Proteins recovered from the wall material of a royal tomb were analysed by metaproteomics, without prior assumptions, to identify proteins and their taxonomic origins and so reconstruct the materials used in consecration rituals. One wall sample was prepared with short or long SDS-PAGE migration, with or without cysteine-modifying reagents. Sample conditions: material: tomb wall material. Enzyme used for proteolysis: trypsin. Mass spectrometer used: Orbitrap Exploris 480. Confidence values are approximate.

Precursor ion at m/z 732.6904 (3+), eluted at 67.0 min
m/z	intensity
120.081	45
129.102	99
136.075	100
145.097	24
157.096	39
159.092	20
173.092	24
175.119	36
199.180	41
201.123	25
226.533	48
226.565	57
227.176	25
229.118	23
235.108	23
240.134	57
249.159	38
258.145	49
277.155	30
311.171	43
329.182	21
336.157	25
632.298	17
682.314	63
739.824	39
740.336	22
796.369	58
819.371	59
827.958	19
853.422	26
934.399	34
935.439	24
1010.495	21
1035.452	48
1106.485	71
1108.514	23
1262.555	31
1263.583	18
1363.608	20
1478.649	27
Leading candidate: GVTAYIIDTGVATDHSEFSGR
Match probability: 99%
Modified residues: none
Chemical formula: C95H146N26O34
Precursor mass error: -0.0 ppm
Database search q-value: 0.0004
Precursor neutral mass: 2195.049 Da
Order not shown by the fragments: G1-V2, Y5-I6, T9-V11, S16-G20
Peaks accounted for: [(175.119, "y1"), (682.314, "y6"), (819.371, "y7"), (934.399, "y8"), (1035.452, "y9"), (1106.485, "y10"), (1363.608, "y13"), (1478.649, "y14"), (739.824, "y14(2+)"), (796.369, "y15(2+)"), (157.096, "b2"), (258.145, "b3"), (329.182, "b4"), (240.134, "b3-H2O"), (311.171, "b4-H2O"), (129.102, "a2"), (145.097, "TA-CO internal"), (173.092, "TA internal"), (199.180, "II-CO internal"), (201.123, "VT internal"), (227.176, "II internal"), (229.118, "ID internal"), (235.108, "AY internal"), (249.159, "YI-CO internal"), (277.155, "YI internal"), (336.157, "TAY internal"), (120.081, "F immonium"), (136.075, "Y immonium")]